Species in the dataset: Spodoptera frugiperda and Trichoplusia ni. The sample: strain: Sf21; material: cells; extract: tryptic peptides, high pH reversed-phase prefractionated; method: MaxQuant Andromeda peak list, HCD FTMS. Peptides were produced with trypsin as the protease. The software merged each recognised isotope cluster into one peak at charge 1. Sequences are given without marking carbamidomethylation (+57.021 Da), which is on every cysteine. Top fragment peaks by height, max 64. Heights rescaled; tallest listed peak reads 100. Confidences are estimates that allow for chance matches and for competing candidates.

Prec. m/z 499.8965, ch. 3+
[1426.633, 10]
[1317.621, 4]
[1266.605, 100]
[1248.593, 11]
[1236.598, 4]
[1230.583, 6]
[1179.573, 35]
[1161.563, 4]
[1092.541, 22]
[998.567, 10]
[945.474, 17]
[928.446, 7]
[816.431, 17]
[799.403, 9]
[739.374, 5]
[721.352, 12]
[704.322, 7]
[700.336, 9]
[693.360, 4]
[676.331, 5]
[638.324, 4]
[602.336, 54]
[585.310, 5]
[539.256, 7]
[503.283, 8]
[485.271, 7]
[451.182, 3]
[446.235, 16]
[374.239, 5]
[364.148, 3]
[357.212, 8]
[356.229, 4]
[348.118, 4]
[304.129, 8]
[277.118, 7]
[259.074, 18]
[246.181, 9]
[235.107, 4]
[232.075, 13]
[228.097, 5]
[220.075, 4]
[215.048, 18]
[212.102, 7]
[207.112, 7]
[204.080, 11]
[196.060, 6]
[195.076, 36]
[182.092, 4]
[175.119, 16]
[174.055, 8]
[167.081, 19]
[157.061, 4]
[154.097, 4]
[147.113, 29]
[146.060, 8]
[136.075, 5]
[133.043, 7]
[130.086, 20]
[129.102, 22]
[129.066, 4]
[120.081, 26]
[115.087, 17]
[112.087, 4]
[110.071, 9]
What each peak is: y1 +R at 175.119 | y4 +PSS at 446.235 | y5 +R at 602.336 | y7 +VD at 816.431 | y8 +E at 945.474 | y9 +F at 1092.541 | y10 +S at 1179.573 | y11 +S at 1266.605 | y12 +C at 1426.633 | b2 +AC at 232.075 | y5-17 at 585.310 | y6-17 at 700.336 | y7-17 at 799.403 | y8-17 at 928.446 | y10-18 at 1161.563 | y11-18 at 1248.593 | a2 at 204.080 | internal-SF-28 at 207.112 | internal-SF at 235.107 | internal-FE at 277.118 | internal-SFE at 364.148 | internal-SSFE at 451.182 | imm R-17 at 112.087 | imm F at 120.081 | imm C(cam) at 133.043
Suggested sequence: ACSSFEVDRPSSR
Reliability: very strong
PTMs: only the fixed ones
Chemical formula: C60H96N20O23S
Monoisotopic mass: 1496.6678 Da
Error: -0.1 ppm
Matched intensity: 53%
Measured neutral mass: 1496.668 Da
Residues whose order the peaks leave open: V7-D8, P10-S12